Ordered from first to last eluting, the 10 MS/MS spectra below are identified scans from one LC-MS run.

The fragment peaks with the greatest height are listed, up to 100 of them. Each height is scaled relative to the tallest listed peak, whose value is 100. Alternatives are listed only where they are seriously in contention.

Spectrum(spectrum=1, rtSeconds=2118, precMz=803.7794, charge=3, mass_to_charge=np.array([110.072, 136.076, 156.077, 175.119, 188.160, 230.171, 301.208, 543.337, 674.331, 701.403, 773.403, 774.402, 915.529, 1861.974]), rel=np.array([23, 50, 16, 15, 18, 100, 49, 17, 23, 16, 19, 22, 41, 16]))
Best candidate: [+229.1629]-ALESAYGSEK[+229.1629]PSLTSAAIR (confidence 90%)
Modified residues: a TMT 6/10/11-plex tag on the N-terminus and a TMT 6/10/11-plex tag on K10 | Precursor mass error: -6.4 ppm | Neutral mass: 2408.316 Da
Peak assignments: 136.076 (immonium Y) | 175.119 (y1) | 230.171 (cleaved tag) | 301.208 (b1) | 543.337 (b3) | 701.403 (b5) | 915.529 (y9)

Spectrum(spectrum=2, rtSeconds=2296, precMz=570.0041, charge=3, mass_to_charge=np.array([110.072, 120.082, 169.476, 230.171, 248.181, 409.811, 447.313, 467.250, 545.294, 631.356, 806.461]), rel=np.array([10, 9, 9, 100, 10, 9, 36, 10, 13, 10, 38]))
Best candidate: [+229.1629]-WEK[+229.1629]PFDAK[+229.1629] (confidence 90%)
Modified residues: a TMT 6/10/11-plex tag on the N-terminus, a TMT 6/10/11-plex tag on K3 and a TMT 6/10/11-plex tag on K8 | Precursor mass error: -3.5 ppm | Neutral mass: 1706.990 Da
Peak assignments: 120.082 (immonium F) | 230.171 (cleaved tag) | 447.313 (y2) | 545.294 (b2) | 631.356 (b6(2+)) | 806.461 (y5)

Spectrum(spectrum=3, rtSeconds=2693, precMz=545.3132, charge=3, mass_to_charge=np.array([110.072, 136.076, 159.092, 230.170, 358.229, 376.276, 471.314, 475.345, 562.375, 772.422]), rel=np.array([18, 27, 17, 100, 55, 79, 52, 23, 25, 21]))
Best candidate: [+229.1629]-QLWDTAQSVK[+229.1629] (confidence 99%)
Modified residues: a TMT 6/10/11-plex tag on the N-terminus and a TMT 6/10/11-plex tag on K10 | Precursor mass error: -3.9 ppm | Neutral mass: 1632.918 Da
Peak assignments: 159.092 (immonium W) | 230.170 (cleaved tag) | 358.229 (b1) | 376.276 (y1) | 471.314 (b2) | 475.345 (y2) | 562.375 (y3) | 772.422 (b4)

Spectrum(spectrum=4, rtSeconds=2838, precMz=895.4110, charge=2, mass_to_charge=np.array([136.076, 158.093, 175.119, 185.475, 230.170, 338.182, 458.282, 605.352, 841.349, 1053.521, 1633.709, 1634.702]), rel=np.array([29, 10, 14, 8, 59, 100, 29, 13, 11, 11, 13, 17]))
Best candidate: [+229.1629]-LDFTQDQMEDYR (confidence 90%)
Modified residues: a TMT 6/10/11-plex tag on the N-terminus | Precursor mass error: -6.5 ppm | Neutral mass: 1788.807 Da
Peak assignments: 136.076 (immonium Y) | 158.093 (y1-NH3) | 175.119 (y1) | 230.170 (cleaved tag) | 338.182 (y2) | 458.282 (b2) | 605.352 (b3) | 841.349 (y6)

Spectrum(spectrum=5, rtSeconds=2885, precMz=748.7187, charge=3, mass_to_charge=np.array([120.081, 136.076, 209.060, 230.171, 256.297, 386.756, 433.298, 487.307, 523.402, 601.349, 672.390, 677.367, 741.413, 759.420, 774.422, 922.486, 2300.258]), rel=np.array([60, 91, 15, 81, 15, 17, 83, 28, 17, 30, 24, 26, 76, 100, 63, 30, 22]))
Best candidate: [+229.1629]-SAVNASYFSSINPEDGK[+229.1629] (confidence 99%)
Modified residues: a TMT 6/10/11-plex tag on the N-terminus and a TMT 6/10/11-plex tag on K17 | Precursor mass error: -5.9 ppm | Neutral mass: 2243.134 Da
Peak assignments: 120.081 (immonium F) | 136.076 (immonium Y) | 230.171 (cleaved tag) | 433.298 (y2) | 487.307 (b3) | 601.349 (b4) | 672.390 (b5) | 677.367 (y4) | 741.413 (b6-H2O) | 759.420 (b6) | 774.422 (y5) | 922.486 (b7)

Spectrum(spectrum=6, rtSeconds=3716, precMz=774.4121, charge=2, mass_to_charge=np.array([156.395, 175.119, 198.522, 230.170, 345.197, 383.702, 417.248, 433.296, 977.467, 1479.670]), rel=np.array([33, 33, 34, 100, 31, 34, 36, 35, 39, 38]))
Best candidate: [+229.1629]-DLINPSFDLER (confidence 90%)
Modified residues: a TMT 6/10/11-plex tag on the N-terminus | Precursor mass error: -6.3 ppm | Neutral mass: 1546.810 Da
Peak assignments: 175.119 (y1) | 230.170 (cleaved tag) | 345.197 (b1) | 417.248 (y3) | 977.467 (y8)

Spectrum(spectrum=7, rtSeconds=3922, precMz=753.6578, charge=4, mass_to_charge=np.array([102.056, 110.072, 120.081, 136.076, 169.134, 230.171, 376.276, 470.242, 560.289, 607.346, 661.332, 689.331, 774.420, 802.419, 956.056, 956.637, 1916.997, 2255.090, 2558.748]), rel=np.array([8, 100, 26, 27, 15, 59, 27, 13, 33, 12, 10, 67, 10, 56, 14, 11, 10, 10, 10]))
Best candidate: [+229.1629]-SQDELHYTYLDTFGRPVLVATK[+229.1629] (confidence 90%)
Modified residues: a TMT 6/10/11-plex tag on the N-terminus and a TMT 6/10/11-plex tag on K22 | Precursor mass error: -4.9 ppm | Neutral mass: 3010.602 Da
Peak assignments: 102.056 (immonium E) | 110.072 (immonium H) | 120.081 (immonium F) | 136.076 (immonium Y) | 230.171 (cleaved tag) | 376.276 (y1) | 470.242 (b6(2+)) | 560.289 (b3) | 689.331 (b4) | 774.420 (a5) | 802.419 (b5) | 956.637 (y7)

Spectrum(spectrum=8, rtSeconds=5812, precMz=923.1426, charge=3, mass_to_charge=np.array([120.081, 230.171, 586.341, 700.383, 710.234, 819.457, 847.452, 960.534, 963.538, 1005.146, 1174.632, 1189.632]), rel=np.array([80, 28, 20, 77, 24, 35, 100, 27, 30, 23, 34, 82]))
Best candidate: [+229.1629]-LNENFLVDFGAEPEGPALAHELR (confidence 90%)
Modified residues: a TMT 6/10/11-plex tag on the N-terminus | Precursor mass error: -4.3 ppm | Neutral mass: 2766.406 Da
Peak assignments: 120.081 (immonium F) | 230.171 (cleaved tag) | 586.341 (b3) | 700.383 (b4) | 819.457 (a5) | 847.452 (b5) | 960.534 (b6) | 963.538 (y9) | 1174.632 (b8) | 1189.632 (y11)

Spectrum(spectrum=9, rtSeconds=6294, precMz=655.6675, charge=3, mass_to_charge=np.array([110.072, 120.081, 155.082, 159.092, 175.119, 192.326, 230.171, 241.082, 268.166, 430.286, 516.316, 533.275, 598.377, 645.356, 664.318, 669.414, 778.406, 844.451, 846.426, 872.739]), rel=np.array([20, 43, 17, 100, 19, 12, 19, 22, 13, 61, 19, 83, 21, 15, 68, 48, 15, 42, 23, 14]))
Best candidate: [+229.1629]-SSEMISAWAQELVER (confidence 90%)
Modified residues: a TMT 6/10/11-plex tag on the N-terminus | Precursor mass error: -3.5 ppm | Neutral mass: 1963.981 Da
Peak assignments: 159.092 (immonium W) | 175.119 (y1) | 230.171 (cleaved tag) | 516.316 (y4) | 533.275 (b3) | 645.356 (y5) | 664.318 (b4) | 844.451 (y7) | 846.426 (b6-H2O)

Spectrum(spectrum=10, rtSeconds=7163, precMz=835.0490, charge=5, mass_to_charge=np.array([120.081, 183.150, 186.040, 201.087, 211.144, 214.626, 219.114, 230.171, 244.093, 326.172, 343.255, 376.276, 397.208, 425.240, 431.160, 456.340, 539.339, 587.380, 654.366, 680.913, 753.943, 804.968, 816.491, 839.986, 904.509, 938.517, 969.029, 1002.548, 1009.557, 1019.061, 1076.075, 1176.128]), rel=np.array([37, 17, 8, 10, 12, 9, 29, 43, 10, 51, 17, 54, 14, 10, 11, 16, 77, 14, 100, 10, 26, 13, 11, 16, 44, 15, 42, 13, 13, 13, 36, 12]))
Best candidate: [+229.1629]-LLMTQADK[+229.1629]FTAEEVDQAFAVAPIDVAGNIDYK[+229.1629] (confidence 90%)
Modified residues: a TMT 6/10/11-plex tag on the N-terminus, a TMT 6/10/11-plex tag on K8 and a TMT 6/10/11-plex tag on K32 | Precursor mass error: -1.9 ppm | Neutral mass: 4170.209 Da
Peak assignments: 120.081 (immonium F) | 183.150 (internal-PI-CO) | 201.087 (internal-AE) | 211.144 (internal-PI) | 219.114 (internal-AF) | 230.171 (cleaved tag) | 244.093 (internal-DQ) | 326.172 (internal-PID) | 343.255 (b1) | 376.276 (y1) | 397.208 (internal-APID) | 425.240 (internal-PIDV) | 456.340 (b2) | 539.339 (y2) | 587.380 (b3) | 654.366 (y3) | 753.943 (b9(2+)) | 816.491 (b5) | 839.986 (b11(2+)) | 904.509 (b12(2+)) | 938.517 (y6) | 969.029 (b13(2+)) | 1002.548 (b7) | 1009.557 (y7) | 1076.075 (b15(2+))

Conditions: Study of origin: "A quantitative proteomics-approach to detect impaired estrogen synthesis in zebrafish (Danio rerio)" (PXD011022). The sample analysed here came from Danio rerio. Experimental condition: material: liver; time: 21 days exposure. Digestion protease: trypsin. Which instrument? Q Exactive.